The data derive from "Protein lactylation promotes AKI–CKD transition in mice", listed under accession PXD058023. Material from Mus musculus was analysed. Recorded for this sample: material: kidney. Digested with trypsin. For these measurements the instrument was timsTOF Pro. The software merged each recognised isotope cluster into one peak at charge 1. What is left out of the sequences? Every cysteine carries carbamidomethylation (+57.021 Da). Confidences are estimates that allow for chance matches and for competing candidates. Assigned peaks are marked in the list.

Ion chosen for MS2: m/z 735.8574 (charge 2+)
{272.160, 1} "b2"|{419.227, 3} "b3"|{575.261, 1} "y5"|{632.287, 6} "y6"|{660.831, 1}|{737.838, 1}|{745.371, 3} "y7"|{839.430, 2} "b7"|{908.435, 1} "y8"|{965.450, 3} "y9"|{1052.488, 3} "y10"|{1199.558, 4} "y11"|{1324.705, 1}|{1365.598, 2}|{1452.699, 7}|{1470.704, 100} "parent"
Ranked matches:
1. K(lac)AFSGYLGPDESK - fairly high
Formula: C66H99N15O23; Error: -2.4 ppm; Cleavages seen: 7 of 12; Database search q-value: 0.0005; Organism: Mus musculus; Residues the ladder does not order: K1-A2, P9-K13